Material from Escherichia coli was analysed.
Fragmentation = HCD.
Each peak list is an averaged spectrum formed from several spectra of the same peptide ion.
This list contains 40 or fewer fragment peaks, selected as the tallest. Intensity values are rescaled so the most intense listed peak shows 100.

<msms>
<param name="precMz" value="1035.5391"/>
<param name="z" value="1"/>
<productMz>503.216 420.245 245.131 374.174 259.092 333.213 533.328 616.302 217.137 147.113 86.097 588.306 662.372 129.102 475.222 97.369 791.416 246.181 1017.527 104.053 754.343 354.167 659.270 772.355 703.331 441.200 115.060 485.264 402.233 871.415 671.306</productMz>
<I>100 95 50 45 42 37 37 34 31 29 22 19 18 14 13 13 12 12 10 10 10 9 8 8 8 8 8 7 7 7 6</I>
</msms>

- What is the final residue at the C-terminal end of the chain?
  K (lysine).

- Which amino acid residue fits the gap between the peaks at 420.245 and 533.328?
  The residue matching the gap of 113.083 is leucine or isoleucine (L/I), residue mass 113.084.

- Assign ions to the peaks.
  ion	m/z
y1 +K	147.113
y2 +V	246.181
y3 +S	333.213
y4 +S	420.245
y5 +I	533.328
y6 +E	662.372
y7 +E	791.416
b2 +ML	245.131
b3 +E	374.174
b4 +E	503.216
b5 +I	616.302
b6 +S	703.331
y1-H2O	129.102
y4-H2O	402.233
b7-H2O	772.355
b8-H2O	871.415
a2	217.137
a4	475.222
a5	588.306
parent-H2O	1017.527
internal EE	259.092
internal LEEI	485.264
immonium L/I	86.097
immonium M	104.053

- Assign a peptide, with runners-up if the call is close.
  * MLEEISSVK 99%

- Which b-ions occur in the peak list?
  b2, b3, b4, b5 and b6.

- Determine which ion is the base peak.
  What appears at m/z 503.216 is b4, namely the first 4 residues (MLEE), charge 1+.

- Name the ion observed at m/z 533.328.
  m/z 533.328 is assigned as y5, that is, the last 5 residues (ISSVK), charge 1+.